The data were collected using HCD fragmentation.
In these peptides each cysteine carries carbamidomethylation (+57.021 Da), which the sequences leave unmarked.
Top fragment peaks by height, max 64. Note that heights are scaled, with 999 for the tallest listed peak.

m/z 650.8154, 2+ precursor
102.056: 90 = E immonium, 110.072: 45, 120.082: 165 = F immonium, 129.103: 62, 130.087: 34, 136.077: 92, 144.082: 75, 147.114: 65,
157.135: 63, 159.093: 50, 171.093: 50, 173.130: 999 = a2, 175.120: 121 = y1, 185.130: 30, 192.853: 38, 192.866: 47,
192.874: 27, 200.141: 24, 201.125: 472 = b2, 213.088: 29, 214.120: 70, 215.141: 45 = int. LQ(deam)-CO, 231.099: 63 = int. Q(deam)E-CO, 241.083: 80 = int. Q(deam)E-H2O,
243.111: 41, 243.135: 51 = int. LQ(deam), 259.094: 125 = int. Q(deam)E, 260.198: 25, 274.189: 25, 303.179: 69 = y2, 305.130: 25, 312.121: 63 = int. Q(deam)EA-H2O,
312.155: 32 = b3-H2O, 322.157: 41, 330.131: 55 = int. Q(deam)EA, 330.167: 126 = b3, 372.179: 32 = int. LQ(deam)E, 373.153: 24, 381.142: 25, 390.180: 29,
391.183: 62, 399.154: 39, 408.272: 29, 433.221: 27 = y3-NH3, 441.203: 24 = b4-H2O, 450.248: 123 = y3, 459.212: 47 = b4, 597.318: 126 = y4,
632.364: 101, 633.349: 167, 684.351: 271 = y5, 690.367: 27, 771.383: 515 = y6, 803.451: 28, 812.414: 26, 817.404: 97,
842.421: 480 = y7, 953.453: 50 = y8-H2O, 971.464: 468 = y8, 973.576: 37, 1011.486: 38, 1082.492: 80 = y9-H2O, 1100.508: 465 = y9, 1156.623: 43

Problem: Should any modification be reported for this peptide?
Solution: Yes, as follows: deamidation on Q3.

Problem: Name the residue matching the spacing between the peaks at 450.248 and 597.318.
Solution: Gap of 147.070 observed, consistent with residue mass 147.068 for phenylalanine (F).

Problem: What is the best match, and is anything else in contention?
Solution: SLQ(deam)EASSFFQR
Confidence in the match: 0.99
Close rivals: none found

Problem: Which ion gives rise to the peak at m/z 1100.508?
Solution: The signal at m/z 1100.508 corresponds to y9, namely the last 9 residues (QEASSFFQR), charge 1+.

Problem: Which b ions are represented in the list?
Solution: b2, b3 and b4.

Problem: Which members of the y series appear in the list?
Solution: y1, y2, y3, y4, y5, y6, y7, y8 and y9.

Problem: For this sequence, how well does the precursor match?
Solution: The calculated m/z comes out at 650.8120, for an error of +5.2 ppm.